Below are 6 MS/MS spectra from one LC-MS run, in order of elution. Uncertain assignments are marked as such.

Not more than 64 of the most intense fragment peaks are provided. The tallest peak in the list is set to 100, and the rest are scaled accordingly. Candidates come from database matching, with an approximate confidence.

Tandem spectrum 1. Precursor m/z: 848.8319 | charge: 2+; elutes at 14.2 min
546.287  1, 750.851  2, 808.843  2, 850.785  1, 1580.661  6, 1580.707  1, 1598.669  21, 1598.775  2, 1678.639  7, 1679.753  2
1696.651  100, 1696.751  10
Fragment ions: y4 = 546.287 | precursor = 1696.651
Peptide matches:
- KADATS[+79.9663]SQDS[+79.9663]ELER [0.15]
- KADATSS[+79.9663]QDS[+79.9663]ELER [0.15]
- KADATS[+79.9663]S[+79.9663]QDSELER [0.10]
- KADAT[+79.9663]SSQDS[+79.9663]ELER [0.10]
The fragments leave the site open.

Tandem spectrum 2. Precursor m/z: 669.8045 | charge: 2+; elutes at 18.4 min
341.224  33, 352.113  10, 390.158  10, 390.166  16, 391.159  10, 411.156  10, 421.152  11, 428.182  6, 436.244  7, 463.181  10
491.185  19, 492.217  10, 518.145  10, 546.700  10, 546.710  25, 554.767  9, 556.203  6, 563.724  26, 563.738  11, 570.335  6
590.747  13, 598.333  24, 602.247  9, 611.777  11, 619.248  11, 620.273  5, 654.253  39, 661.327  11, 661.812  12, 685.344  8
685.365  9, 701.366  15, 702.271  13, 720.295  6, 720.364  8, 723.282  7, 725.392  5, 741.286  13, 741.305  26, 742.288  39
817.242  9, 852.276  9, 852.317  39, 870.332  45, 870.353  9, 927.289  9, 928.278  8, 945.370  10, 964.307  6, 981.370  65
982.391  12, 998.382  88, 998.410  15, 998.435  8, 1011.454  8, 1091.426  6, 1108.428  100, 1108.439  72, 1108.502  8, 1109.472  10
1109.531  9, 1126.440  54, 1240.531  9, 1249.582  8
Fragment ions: y3 +TY[+79.9663]K = 491.185 | y4 +Y = 654.253 | y5 +S = 741.286 | y6 +E = 870.332 | y7 +Q = 998.382 | y8 +Q = 1126.440 | y8^2 = 563.724 | y9^2 +I = 620.273 | b3 +VIQ = 341.224 | b6 +QES = 685.344 | y5-18 = 723.282 | y6-18 = 852.317 | y7-17 = 981.370 | y8-18 = 1108.439
Peptide matches:
- VIQQESYTY[+79.9663]K [0.90]
- VIQQESY[+79.9663]TYK [0.05]
The fragments leave the site open.

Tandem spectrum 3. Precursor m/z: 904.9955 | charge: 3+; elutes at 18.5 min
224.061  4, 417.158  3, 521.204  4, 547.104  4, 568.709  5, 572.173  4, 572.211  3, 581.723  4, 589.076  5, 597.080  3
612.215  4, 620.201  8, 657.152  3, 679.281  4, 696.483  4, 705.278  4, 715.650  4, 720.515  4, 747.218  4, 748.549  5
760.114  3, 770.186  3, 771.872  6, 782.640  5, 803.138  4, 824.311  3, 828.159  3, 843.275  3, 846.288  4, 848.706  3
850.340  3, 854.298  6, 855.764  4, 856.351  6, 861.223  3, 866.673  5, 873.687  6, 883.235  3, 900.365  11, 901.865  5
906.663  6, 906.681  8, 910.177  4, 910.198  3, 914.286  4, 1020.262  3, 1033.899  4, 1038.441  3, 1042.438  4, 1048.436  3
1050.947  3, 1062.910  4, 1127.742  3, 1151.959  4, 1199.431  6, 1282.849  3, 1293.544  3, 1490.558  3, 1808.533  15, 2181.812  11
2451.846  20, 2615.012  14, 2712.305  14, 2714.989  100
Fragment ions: y4 = 620.201 | y8^2 = 568.709 | y9^2 +S = 612.215 | y18^2 = 1062.910 | y19 +G = 2181.812 | y21^2 +TD = 1199.431 | b4 = 417.158 | b15 = 1490.558 | b22 = 2451.846 | y8-98 = 1038.441
Peptide matches:
- DEATDGGGDNKEGEDSS[+79.9663]VIHY[+79.9663]DDK [0.80]
- DEATDGGGDNKEGEDS[+79.9663]SVIHY[+79.9663]DDK [0.05]
The fragments leave the site open.

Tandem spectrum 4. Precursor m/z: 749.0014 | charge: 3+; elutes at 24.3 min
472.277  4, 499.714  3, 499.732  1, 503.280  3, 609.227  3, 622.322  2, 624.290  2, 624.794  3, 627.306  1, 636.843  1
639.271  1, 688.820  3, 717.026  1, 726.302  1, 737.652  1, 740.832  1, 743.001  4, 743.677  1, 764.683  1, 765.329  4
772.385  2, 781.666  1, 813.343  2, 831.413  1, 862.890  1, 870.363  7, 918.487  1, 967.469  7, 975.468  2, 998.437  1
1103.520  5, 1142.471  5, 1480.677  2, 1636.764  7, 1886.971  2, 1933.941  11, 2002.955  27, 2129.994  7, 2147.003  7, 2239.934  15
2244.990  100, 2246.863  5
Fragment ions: y4 = 472.277 | y5 +S[+79.9663] = 639.271 | y6 +S = 726.302 | y7 +S = 813.343 | y8 +G = 870.363 | y9 +Q = 998.437 | y9^2 = 499.714 | y11 +GS = 1142.471 | y14 +PIQ = 1480.677 | y14^2 = 740.832 | y15 +R = 1636.764 | y18 +PSI = 1933.941 | y18^2 = 967.469 | b6 = 609.227 | b7 +R = 765.329 | b9 +PI = 975.468 | b10 +Q = 1103.520 | b12^2 +GS = 624.290 | y8-98 = 772.385 | y18-98^2 = 918.487 | y19-98 = 2002.955 | b10-98^2 = 503.280 | precursor-18^3 = 743.001 | precursor = 2244.990 | b12^2 isotope = 624.794
Peptide matches:
- GSS[+79.9663]PSIRPIQGSQGSSS[+79.9663]PVEK [0.85]
- GS[+79.9663]SPSIRPIQGSQGSSS[+79.9663]PVEK [0.10]
The fragments leave the site open.

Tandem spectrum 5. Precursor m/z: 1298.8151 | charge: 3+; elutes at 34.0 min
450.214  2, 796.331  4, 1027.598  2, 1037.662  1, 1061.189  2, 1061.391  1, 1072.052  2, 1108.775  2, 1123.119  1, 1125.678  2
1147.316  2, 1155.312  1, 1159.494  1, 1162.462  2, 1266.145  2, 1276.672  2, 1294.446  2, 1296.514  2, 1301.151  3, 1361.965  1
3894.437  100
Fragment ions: y6 = 796.331 | b5 = 450.214 | b10 = 1061.391 | precursor-98^3 = 1266.145 | precursor = 3894.437
Peptide matches:
- GSAPHS[+79.9663]ESDLPEQEEEILGS[+79.9663]DDDEQEDPNDYC[+57.0215]K [0.30]
- GSAPHSES[+79.9663]DLPEQEEEILGS[+79.9663]DDDEQEDPNDYC[+57.0215]K [0.25]
The fragments leave the site open.

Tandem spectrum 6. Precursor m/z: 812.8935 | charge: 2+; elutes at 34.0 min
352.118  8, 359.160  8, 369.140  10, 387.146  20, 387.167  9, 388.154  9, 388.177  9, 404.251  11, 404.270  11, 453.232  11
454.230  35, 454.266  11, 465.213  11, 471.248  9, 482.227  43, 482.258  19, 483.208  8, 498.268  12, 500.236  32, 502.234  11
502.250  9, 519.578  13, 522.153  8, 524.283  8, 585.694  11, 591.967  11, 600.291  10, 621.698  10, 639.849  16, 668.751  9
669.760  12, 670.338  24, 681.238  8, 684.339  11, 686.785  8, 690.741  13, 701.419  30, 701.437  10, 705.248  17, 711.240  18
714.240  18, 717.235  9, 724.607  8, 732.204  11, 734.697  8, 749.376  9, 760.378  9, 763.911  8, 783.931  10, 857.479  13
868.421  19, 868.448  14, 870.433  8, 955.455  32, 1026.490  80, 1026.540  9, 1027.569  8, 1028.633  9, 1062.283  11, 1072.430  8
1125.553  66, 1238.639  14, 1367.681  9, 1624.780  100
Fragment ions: y4 = 404.251 | y7 +PSL = 701.419 | y8 +S[+79.9663] = 868.421 | y9 +S = 955.455 | y10 +A = 1026.490 | y11 +V = 1125.553 | y12 +I = 1238.639 | y13 +E = 1367.681 | y13^2 = 684.339 | b3 +EQE = 387.146 | b4 +I = 500.236 | b6 +VA = 670.338 | y9-98 = 857.479 | y11-98 = 1027.569 | b3-18 = 369.140 | b4-18 = 482.227 | b4-17 = 483.208 | a3 = 359.160 | precursor-98^2 = 763.911 | precursor = 1624.780
Peptide matches:
- EQEIVASS[+79.9663]PSLSGLK [0.95]

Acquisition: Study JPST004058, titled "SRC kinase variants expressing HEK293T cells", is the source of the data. Material from Homo sapiens was analysed. Proteins were proteolysed with trypsin.